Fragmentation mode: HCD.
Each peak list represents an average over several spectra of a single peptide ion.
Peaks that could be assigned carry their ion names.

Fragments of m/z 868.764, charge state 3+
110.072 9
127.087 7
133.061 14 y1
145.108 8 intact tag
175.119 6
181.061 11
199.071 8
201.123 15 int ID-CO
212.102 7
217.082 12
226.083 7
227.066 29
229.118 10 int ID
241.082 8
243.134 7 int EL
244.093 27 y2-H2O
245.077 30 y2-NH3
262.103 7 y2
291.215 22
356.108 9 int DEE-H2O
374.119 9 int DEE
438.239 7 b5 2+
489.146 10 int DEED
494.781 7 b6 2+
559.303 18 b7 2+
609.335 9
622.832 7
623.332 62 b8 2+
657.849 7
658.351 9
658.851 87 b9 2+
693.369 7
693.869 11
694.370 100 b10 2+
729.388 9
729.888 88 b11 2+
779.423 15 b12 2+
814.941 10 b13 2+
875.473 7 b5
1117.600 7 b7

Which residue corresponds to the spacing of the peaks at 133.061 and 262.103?
Between the peaks lies a gap of 129.042, matching glutamate (E), for which the residue mass is 129.043.

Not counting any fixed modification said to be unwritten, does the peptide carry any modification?
Yes, it has an iTRAQ 4-plex tag on the N-terminus and an iTRAQ 4-plex tag on K4.

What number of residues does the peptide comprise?
21 residues in total.

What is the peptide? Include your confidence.
* (itraq4)-EAEK(itraq4)ELEQAAAVAIDEEDIEN: 0.99